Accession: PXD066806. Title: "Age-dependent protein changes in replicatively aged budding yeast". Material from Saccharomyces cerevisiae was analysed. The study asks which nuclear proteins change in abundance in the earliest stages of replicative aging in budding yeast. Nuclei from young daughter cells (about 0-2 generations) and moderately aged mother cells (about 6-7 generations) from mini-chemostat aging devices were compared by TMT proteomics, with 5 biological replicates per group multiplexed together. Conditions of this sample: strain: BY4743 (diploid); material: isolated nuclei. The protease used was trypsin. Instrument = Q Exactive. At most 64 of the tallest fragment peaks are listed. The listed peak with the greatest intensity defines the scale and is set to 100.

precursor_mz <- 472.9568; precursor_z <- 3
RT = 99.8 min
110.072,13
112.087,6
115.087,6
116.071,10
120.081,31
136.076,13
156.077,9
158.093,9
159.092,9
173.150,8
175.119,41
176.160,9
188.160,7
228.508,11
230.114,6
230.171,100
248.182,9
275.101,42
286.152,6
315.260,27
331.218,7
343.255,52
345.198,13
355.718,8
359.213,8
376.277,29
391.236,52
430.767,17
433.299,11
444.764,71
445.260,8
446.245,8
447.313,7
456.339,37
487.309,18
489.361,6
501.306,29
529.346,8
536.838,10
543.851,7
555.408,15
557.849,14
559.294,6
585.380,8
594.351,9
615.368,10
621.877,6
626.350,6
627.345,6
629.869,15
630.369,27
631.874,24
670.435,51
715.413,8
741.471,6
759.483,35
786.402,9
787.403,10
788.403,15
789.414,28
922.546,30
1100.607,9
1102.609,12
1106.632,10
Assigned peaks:
175.119,y1 +R
529.346,y4 +ILQ
715.413,y6 +GE
536.838,y7^2 +K[TMT6plex]
345.198,b1 +[TMT6plex]-D
759.483,b3 +K[TMT6plex]G
444.764,b4^2 +E
501.306,b5^2 +I
557.849,b6^2 +L
621.877,b7^2 +Q
158.093,y1-NH3
286.152,y2-NH3
741.471,b3-H2O
112.087,imm R-NH3
230.171,whole tag
Call: [TMT6plex]-DK[TMT6plex]GEILQR, 0.99
PTMs: a TMT 6/10/11-plex tag on the N-terminus and a TMT 6/10/11-plex tag on K2 | Chemical formula: C56[13C]8H111N15[15N]2O18 | Calculated monoisotopic mass: 1415.8502 Da | Error: -1.2 ppm | Explained intensity: 32% | Bond coverage: 7 of 7 | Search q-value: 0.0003